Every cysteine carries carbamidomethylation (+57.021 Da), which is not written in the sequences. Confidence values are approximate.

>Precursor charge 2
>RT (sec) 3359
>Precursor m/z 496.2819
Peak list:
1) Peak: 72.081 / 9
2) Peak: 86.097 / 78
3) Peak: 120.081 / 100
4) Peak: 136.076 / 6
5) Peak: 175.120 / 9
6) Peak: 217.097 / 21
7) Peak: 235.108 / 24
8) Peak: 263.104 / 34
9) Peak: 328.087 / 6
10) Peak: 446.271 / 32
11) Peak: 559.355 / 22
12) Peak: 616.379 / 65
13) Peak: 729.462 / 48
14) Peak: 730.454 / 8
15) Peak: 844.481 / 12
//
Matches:
* FDLGLTLGR, 99%
Formula: C45H74N12O13
Matched intensity: 90%
Backbone bonds with an ion: 6 of 8
Measured neutral mass: 990.549 Da
Stretches of unproven order: T6-G8
Interpreted peaks:
86.097,immonium L/I
120.081,immonium F
175.120,y1
235.108,a2
263.104,b2
446.271,y4
559.355,y5
616.379,y6
729.462,y7
844.481,y8

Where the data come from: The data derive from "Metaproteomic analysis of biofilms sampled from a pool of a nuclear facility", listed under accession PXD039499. Recorded for this sample: organism: biofilm bacterial community (Sphingomonas, Caulobacter, Acidovorax); material: biofilm scraped from pool wall; setting: storage pool for radioactive materials in a nuclear facility. The proteins underwent trypsin digestion. Tandem mass spectra were obtained on Q Exactive HF.